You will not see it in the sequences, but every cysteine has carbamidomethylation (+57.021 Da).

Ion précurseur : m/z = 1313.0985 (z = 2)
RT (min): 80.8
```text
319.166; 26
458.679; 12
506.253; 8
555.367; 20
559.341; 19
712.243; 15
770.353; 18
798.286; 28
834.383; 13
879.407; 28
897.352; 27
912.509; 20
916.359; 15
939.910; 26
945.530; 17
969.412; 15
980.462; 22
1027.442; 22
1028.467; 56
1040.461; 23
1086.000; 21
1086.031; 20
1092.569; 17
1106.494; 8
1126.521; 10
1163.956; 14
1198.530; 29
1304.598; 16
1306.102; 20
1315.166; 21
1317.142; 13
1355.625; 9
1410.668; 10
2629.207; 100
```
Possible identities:
#1 YEYNMNVLPFGVSMTNPYWGSR: 60%
Precursor neutral mass: 2624.182 Da
Fragment matches: 319.166 y3 | 798.286 b6-NH3 | 879.407 y7 | 897.352 b7-NH3 | 980.462 y8 | 1027.442 b8 | 1106.494 b9-H2O | 1198.530 y10 | 1304.598 parent-NH3^2+ | 1410.668 b12-NH3

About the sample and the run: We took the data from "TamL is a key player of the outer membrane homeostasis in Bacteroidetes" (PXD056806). Organism: Flavobacterium johnsoniae. Conditions of this sample: medium: CYE medium. The protease used was trypsin. The mass spectrometer was timsTOF Pro.